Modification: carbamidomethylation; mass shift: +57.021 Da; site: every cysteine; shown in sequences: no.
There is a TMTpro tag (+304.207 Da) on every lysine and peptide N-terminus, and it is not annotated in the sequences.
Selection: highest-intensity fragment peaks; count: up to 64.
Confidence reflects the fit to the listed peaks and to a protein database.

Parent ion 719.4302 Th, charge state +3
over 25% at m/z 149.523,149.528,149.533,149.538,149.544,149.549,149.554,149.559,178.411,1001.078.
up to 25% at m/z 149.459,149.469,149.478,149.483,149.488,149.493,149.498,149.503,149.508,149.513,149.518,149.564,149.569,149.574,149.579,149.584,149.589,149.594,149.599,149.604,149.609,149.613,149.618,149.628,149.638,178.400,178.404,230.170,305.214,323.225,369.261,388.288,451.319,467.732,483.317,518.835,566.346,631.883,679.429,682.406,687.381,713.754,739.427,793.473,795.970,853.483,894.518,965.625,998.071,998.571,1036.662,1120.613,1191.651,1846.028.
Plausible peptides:
* KVEAPETNIDK [99%]
Mods: only the fixed ones
Elemental formula: C77[13C]21H165N17[15N]6O29
Theoretical neutral mass: 2155.2670 Da
Share of listed intensity explained: 20%
Bonds covered: 8 of 10
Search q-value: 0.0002
Observed mass: 2155.269 Da
Order not shown by the fragments: V2-E3, P5-E6
Interpreted peaks: intact tag (305.214), b1++ (369.261), y1 (451.319), b3++ (483.317), b4++ (518.835), y2 (566.346), b6++ (631.883), y3 (679.429), b7++ (682.406), p-NH3+++ (713.754), b8++ (739.427), y4 (793.473), b9++ (795.970), b10++ (853.483), y5 (894.518), b3 (965.625), b4 (1036.662), y7 (1120.613), y8 (1191.651)

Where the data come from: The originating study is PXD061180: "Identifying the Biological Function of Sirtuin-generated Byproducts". Derived from Homo sapiens. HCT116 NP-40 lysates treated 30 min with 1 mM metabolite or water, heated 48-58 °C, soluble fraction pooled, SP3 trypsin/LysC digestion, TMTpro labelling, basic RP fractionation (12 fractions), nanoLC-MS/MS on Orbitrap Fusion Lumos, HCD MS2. Sample conditions: strain: HCT116; material: cell lysate; extract: soluble fraction after 48-58 °C heat gradient; multiplexed treatments: water control, O-acetyl-ADP-ribose, ADP-ribose, nicotinamide, NAD, AMP (1 mM each). Protein digestion was performed with trypsin. Measured on Orbitrap Fusion Lumos (HCD).